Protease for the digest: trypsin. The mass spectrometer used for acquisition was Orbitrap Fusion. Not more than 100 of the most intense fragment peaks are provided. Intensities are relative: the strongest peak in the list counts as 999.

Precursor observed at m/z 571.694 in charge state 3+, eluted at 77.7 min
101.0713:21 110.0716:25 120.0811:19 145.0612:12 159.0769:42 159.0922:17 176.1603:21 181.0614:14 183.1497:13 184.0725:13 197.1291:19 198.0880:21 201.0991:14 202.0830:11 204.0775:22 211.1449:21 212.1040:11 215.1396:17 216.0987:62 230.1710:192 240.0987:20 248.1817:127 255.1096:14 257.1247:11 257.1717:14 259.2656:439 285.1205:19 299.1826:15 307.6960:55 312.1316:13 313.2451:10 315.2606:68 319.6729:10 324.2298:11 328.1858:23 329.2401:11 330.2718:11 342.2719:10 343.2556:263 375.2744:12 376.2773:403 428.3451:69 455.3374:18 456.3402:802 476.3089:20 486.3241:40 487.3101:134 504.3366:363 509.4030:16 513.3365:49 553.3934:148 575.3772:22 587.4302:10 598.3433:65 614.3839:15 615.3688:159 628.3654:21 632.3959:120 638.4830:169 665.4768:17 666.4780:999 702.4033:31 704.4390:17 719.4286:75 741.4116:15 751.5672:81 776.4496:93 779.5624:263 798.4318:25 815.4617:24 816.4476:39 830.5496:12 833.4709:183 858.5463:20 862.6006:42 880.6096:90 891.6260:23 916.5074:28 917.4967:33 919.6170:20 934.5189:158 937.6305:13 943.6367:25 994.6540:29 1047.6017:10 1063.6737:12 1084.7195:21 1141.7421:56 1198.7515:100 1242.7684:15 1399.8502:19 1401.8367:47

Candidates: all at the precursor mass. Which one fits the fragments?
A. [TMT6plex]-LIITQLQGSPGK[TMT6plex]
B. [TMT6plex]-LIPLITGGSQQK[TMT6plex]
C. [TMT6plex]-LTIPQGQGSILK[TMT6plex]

B

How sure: 0.99
What each peak is: 666.48 b4; 456.34 b2; 376.28 y1; 504.34 y2; 779.56 b5; 343.26 b1; 230.17 intact tag; 833.47 y6; 638.48 a4; 615.37 y3-NH3; 934.52 y7; 553.39 b3; 487.31 y2-NH3; 632.40 y3; 776.45 y5; 880.61 b6; 751.57 a5; 719.43 y4; 428.35 a2; 315.26 a1; 216.10 internal SQ; 862.60 b6-H2O; 159.08 internal TG; 486.32 y2-H2O; 816.45 y6-NH3; 917.50 y7-NH3; 702.40 y4-NH3; 994.65 b8; 916.51 y7-H2O; 815.46 y6-H2O; 101.07 imm Q; 211.14 internal IP; 198.09 internal SQ-H2O; 919.62 b7-H2O; 197.13 internal IT-H2O; 215.14 internal IT; 614.38 y3-H2O; 184.07 internal GGS-H2O; 937.63 b7; 183.15 internal IP-CO; 1063.67 b9-H2O; 145.06 internal GS; 257.12 internal QQ; 324.23 internal IPL; 202.08 internal GGS; 1047.60 y8